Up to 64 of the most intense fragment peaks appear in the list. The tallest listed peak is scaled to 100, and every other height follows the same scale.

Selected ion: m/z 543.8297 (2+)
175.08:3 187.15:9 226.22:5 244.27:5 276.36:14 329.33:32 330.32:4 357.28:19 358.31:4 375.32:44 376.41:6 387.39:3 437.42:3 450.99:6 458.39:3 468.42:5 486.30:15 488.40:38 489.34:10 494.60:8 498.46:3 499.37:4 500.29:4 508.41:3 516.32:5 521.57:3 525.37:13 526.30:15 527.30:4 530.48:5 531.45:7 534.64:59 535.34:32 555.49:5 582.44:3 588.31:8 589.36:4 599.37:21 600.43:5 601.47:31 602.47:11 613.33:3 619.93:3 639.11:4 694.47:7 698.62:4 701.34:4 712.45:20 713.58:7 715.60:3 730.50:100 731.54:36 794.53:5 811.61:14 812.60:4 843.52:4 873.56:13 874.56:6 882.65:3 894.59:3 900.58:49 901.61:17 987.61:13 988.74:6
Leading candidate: VSGIELIVTR - 0.99
Elemental formula: C48H87N13O15; Mass error: +0.4 ppm; Explained intensity: 75%; Cleavages seen: 9 of 9; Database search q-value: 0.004
Fragment assignments:
175.08 → y(1)
187.15 → b(2)
226.22 → b(3)-H2O
244.27 → b(3)
276.36 → y(2)
329.33 → a(4)
357.28 → b(4)
375.32 → y(3)
376.41 → y(3) isotope
486.30 → b(5)
488.40 → y(4)
489.34 → y(4) isotope
534.64 → prec-H2O++
599.37 → b(6)
600.43 → b(6) isotope
601.47 → y(5)
602.47 → y(5) isotope
694.47 → b(7)-H2O
712.45 → b(7)
713.58 → b(7) isotope
730.50 → y(6)
731.54 → y(6) isotope
811.61 → b(8)
812.60 → b(8) isotope
843.52 → y(7)
882.65 → y(8)-H2O
894.59 → b(9)-H2O
900.58 → y(8)
901.61 → y(8) isotope
987.61 → y(9)
988.74 → y(9) isotope

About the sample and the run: Species listed for the study: Bathymodiolus thermophilus and Bathymodiolus azoricus. Protein cleavage by trypsin. Expect fragment mass errors of up to 0.5 m/z.